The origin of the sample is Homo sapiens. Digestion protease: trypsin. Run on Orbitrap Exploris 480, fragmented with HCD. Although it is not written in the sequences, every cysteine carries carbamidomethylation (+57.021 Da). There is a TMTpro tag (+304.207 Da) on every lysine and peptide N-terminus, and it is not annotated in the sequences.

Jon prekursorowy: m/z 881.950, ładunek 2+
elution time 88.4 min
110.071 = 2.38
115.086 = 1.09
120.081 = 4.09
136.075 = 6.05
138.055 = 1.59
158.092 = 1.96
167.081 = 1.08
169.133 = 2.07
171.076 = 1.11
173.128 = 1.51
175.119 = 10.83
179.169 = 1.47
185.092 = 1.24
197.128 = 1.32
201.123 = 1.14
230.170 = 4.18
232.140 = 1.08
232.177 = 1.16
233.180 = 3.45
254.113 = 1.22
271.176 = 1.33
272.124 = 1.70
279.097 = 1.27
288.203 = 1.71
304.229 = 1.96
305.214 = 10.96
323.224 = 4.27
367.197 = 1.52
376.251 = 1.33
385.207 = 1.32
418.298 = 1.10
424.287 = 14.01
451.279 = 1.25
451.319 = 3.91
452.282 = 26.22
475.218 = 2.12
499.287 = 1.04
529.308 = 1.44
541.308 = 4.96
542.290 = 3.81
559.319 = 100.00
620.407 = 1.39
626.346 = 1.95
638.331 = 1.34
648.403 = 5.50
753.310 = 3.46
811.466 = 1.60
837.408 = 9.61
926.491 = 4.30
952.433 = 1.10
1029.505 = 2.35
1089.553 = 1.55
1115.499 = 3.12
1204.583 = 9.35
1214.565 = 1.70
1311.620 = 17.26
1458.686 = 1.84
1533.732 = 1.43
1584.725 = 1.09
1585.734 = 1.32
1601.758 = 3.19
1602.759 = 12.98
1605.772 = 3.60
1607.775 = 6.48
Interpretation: FPVYDYDPSSLR - 99%
PTMs: only the fixed ones; Matched intensity: 78%; Bond coverage: 9 of 11; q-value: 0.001; Source protein: Secreted phosphoprotein 24 (SPP2, Q13103); Species: Homo sapiens; Neutral mass: 1761.885 Da; Specificity: one end was not made by the enzyme
Fragment ions: 175.119: y1, 288.203: y2, 559.319: y5, 837.408: y7, 952.433: y8, 1115.499: y9, 1214.565: y10, 1311.620: y11, 452.282: b1, 648.403: b3, 811.466: b4, 926.491: b5, 1089.553: b6, 1204.583: b7, 158.092: y1-NH3, 271.176: y2-NH3, 541.308: y5-H2O, 542.290: y5-NH3, 424.287: a1, 620.407: a3, 167.081: internal-PS-H2O, 169.133: internal-PV-CO, 173.128: internal-SL-CO, 185.092: internal-PS, 197.128: internal-PV, 201.123: internal-SL, 254.113: internal-PSS-H2O, 272.124: internal-PSS, 279.097: internal-YD, 385.207: internal-PSSL, 475.218: internal-PVYD, 753.310: internal-PVYDYD, 120.081: imm. F, 136.075: imm. Y, 305.214: whole tag